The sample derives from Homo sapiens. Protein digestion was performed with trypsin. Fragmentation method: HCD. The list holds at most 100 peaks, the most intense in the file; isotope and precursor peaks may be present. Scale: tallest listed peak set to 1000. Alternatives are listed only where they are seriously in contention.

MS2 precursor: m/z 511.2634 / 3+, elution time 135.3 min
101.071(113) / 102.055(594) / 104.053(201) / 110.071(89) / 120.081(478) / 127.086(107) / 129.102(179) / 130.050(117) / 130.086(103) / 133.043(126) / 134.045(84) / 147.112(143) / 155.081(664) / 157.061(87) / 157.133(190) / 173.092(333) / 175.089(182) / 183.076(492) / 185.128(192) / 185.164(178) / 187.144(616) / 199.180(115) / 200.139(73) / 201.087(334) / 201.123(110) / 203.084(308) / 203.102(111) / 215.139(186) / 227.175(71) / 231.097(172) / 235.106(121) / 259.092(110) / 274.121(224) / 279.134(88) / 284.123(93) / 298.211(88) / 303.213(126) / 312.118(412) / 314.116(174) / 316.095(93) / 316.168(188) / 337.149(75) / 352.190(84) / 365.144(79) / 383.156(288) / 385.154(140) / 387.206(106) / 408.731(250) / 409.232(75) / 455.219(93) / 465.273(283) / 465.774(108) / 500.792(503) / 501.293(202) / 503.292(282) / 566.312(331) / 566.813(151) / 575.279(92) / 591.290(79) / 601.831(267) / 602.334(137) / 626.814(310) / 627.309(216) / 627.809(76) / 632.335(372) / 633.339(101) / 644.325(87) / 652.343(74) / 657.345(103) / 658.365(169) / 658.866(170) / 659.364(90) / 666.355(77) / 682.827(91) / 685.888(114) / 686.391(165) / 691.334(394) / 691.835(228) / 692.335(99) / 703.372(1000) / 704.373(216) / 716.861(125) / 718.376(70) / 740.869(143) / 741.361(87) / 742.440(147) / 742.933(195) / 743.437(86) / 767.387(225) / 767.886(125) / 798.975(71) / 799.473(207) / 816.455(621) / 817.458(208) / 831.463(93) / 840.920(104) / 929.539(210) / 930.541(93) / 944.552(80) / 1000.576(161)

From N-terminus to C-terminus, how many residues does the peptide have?
14 amino acid residues.

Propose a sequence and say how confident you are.
EAEAMALLAEAERK, confident

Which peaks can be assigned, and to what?
| m/z | ion |
|---|---|
| 147.112 | y1 |
| 303.213 | y2 |
| 503.292 | y4 |
| 632.335 | y5 |
| 703.372 | y6 |
| 352.190 | y6 2+ |
| 816.455 | y7 |
| 408.731 | y7 2+ |
| 929.539 | y8 |
| 465.273 | y8 2+ |
| 1000.576 | y9 |
| 500.792 | y9 2+ |
| 566.312 | y10 2+ |
| 601.831 | y11 2+ |
| 666.355 | y12 2+ |
| 201.087 | b2 |
| 129.102 | y1-H2O |
| 130.086 | y1-NH3 |
| 657.345 | y12-H2O 2+ |
| 183.076 | b2-H2O |
| 312.118 | b3-H2O |
| 383.156 | b4-H2O |
| 102.055 | a1 |
| 173.092 | a2 |
| 157.133 | internal AL-CO |
| 175.089 | internal AM-CO |
| 185.128 | internal AL |
| 199.180 | internal LL-CO |
| 203.084 | internal AM |
| 227.175 | internal LL |
| 274.121 | internal AMA |
| 298.211 | internal ALL |
| 316.168 | internal MAL |
| 387.206 | internal AMAL |
| 104.053 | M immonium |
| 409.232 | y7 2+ isotope |
| 465.774 | y8 2+ isotope |
| 501.293 | y9 2+ isotope |
| 566.813 | y10 2+ isotope |
| 602.334 | y11 2+ isotope |
| 633.339 | y5 isotope |
| 704.373 | y6 isotope |
| 817.458 | y7 isotope |
| 930.541 | y8 isotope |

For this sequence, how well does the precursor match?
Compared with the calculated m/z (511.2643), the error amounts to -1.8 ppm.

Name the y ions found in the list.
y1, y2, y4, y5, y6, y7, y8, y9, y10, y11 and y12.

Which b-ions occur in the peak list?
b2.